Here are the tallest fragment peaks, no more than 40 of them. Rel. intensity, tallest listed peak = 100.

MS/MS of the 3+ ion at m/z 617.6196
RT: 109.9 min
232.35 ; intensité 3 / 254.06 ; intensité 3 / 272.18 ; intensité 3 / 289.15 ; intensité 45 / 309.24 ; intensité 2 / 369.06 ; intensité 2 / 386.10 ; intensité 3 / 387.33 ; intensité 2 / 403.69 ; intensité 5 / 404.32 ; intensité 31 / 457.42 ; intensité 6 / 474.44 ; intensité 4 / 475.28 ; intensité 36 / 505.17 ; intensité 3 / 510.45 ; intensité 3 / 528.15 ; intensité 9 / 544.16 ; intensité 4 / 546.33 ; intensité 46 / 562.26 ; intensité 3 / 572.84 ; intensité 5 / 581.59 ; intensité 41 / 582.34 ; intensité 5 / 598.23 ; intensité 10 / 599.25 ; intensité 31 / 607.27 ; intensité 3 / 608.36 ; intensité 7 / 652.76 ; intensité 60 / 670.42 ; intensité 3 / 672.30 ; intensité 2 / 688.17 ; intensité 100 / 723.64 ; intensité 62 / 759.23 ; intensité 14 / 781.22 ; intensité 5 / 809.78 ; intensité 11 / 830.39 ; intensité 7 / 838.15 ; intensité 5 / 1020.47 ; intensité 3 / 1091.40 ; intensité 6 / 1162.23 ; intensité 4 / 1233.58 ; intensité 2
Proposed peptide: GGYGGLGGGSDAAAAAAAADGGR isolated at M+1 [probable]
Chemical formula: C74H116N26O30 | Calculated mass: 1848.8351 Da | Explained intensity: 89% | Backbone bonds with an ion: 10 of 22 | Neutral mass: 1849.837 Da (M+1 peak) | Order taken from the database: G1-L6, G8-A13, G22-R23
Peak identities:
m/z 272.18: y3-NH3
m/z 289.15: y3
m/z 386.10: y4-H2O
m/z 404.32: y4
m/z 475.28: y5 or b12²⁺
m/z 505.17: b6
m/z 528.15: y6-H2O
m/z 546.33: y6 or b14²⁺
m/z 562.26: b7
m/z 572.84: b15-H2O²⁺
m/z 581.59: b15²⁺
m/z 599.25: y7-H2O
m/z 607.27: y15-H2O²⁺
m/z 652.76: b17²⁺
m/z 670.42: y8-H2O
m/z 688.17: y8
m/z 723.64: b19²⁺
m/z 759.23: y9
m/z 781.22: b20²⁺
m/z 809.78: b21²⁺
m/z 830.39: y10
m/z 1020.47: b13
m/z 1091.40: b14
m/z 1233.58: b16

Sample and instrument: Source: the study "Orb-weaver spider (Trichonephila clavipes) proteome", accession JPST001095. Taxonomy: Trichonephila clavipes. Sample conditions: material: dragline silk. The proteins were cleaved with trypsin. Measurements were performed with LTQ Orbitrap as the instrument. Fragment tolerance: 0.5 m/z.